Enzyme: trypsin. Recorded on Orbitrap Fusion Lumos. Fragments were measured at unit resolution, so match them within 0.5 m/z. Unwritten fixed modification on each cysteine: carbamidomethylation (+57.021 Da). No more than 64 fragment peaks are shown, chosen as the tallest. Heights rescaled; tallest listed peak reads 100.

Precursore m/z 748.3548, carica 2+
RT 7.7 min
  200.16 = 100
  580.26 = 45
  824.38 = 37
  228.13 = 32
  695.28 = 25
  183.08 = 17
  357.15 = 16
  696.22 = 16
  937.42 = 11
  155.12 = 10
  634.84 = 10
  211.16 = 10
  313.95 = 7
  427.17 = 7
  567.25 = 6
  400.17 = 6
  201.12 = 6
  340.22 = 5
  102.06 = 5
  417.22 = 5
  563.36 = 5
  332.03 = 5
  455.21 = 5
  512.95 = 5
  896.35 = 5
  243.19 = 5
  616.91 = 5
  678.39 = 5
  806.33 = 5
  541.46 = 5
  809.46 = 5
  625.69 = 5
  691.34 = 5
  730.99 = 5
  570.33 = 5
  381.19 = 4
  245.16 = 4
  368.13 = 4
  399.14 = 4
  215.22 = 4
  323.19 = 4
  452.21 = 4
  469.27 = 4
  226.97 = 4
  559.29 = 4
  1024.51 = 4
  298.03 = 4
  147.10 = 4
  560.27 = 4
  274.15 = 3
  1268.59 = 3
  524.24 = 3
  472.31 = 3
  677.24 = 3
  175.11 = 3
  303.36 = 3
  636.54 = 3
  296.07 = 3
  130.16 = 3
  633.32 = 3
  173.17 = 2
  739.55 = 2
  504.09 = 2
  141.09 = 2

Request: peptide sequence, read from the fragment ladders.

From precursor m/z 748.3548 and charge 2+, the neutral mass comes to 1494.695 Da.

y ladder from the C-terminus, baseline water + proton = 19.018:
y1 147.10: +128.08 = K/Q
y3 417.22: +270.12 = possibly N + R (order not shown)
y4 580.26: +163.04 = Y
y5 695.28: +115.02 = D
y6 824.38: +129.10 = E
y7 937.42: +113.04 = L/I
y8 1024.51: +87.09 = S
y10 1268.59: +244.08 = possibly D + E, or F + P, or L/I + M, or M(+15.99) + P (order not shown)
Step from the last y ion to MH+: 227.11 = possibly A + R, or K/Q + V, or L/I + N (order not shown)

b-ion series, N-terminus onward, starting at 1.007 (a proton):
b2 228.13: +227.12 = possibly A + R, or K/Q + V, or L/I + N (order not shown)
b3 357.15: +129.02 = E
b4 472.31: +115.16 = D
b5 559.29: +86.98 = S

Sequence with mass gaps: <gap 227.12>EDSLEDY<gap 270.12>(K/Q). Mass does not tell L from I, so L stands for either.

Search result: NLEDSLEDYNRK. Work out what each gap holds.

The gap of 227.12 is NL, calculated 227.127.
The gap of 270.12 is NR, calculated 270.144.
Whole peptide: calculated 1494.695 Da, measured 1494.695.

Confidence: confident
Peak annotations: 147.10 y1 +K, 417.22 y3 +NR, 580.26 y4 +Y, 695.28 y5 +D, 824.38 y6 +E, 937.42 y7 +L, 469.27 y7 2+, 1024.51 y8 +S, 570.33 y9 2+ +D, 1268.59 y10 +E, 634.84 y10 2+, 691.34 y11 2+ +L, 228.13 b2 +NL, 357.15 b3 +E, 472.31 b4 +D, 559.29 b5 +S, 399.14 y3-H2O, 400.17 y3-NH3, 563.36 y4-NH3, 677.24 y5-H2O, 806.33 y6-H2O, 211.16 b2-NH3, 340.22 b3-NH3, 455.21 b4-NH3, 200.16 a2